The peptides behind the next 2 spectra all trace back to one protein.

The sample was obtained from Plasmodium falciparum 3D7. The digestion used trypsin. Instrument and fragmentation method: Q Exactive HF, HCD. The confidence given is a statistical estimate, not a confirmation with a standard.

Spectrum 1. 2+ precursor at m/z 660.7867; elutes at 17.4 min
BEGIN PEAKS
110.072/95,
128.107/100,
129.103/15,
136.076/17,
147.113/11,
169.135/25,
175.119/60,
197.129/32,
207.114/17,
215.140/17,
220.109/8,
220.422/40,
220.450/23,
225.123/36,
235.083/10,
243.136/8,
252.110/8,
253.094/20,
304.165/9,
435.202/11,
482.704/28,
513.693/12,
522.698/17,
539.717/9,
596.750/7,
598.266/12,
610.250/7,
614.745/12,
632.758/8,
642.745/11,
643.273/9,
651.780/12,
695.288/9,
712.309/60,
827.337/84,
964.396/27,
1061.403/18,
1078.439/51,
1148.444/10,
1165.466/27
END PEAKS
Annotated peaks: y1 175.12 | y2 304.17 | y3 435.20 | y4 598.27 | y5 712.31 | y6 827.34 | y7 964.40 | y7 2+ 482.70 | y8 1078.44 | y8 2+ 539.72 | y9 1165.47 | b2 243.14 | y5-NH3 695.29 | y8-NH3 1061.40 | y9-NH3 1148.44 | b2-H2O 225.12 | a1 128.11 | a2 215.14 | parent-H2O 2+ 651.78 | int. NH 252.11 | int. HD 253.09 | immonium H 110.07 | immonium Y 136.08
Best hit: (ac)-LSNHDNYMER - fairly confident

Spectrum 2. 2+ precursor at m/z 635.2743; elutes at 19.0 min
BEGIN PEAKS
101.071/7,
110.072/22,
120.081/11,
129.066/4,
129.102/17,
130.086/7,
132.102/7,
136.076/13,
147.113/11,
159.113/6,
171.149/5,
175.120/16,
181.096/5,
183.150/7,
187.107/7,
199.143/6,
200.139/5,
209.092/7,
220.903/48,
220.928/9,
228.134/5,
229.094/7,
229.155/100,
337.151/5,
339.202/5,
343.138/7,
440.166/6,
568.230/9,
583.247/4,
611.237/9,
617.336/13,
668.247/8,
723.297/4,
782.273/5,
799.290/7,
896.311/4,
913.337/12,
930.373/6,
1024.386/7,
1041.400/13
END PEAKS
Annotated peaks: y1 132.10 | y2 229.16 | b2 229.09 | b3 343.14 | b5 611.24 | b6 668.25 | b7 799.29 | b8 913.34 | b9 1041.40 | y3-H2O 339.20 | b7-NH3 782.27 | b8-NH3 896.31 | b9-NH3 1024.39 | immonium Q 101.07 | immonium H 110.07
Best hit: NNNMHGMNQPI - confident

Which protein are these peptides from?
Ubiquitin-like protein, putative (PF3D7_0922100, Q8I2T2).